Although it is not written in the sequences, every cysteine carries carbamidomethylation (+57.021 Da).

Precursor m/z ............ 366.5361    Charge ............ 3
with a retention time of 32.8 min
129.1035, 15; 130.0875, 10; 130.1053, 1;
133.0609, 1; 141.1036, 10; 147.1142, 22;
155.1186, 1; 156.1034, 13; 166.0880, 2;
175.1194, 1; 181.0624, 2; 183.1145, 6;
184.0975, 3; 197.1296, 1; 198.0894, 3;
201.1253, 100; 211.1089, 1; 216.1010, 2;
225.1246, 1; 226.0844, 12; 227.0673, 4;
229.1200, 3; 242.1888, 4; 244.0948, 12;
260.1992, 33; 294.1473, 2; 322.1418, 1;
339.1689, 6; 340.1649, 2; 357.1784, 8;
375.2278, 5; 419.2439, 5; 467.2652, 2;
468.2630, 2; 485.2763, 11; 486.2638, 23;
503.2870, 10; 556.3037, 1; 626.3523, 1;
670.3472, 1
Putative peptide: NTLVNHPFR
How sure: 0.90
PTMs: none
Calculated monoisotopic mass: 1096.5778 Da
Error: +7.9 ppm
Intensity explained: 4%
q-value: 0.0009
Neutral mass: 1096.586 Da
Stretches of unproven order: N1-T2, L3-V4, P7-F8
Assignments:
175.1194  y1
198.0894  b2-H2O
216.1010  b2
419.2439  y3
556.3037  y4
670.3472  y5

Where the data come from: Enzyme: trypsin. Mass spectrometer: Orbitrap Fusion Lumos. Fragmentation method: HCD.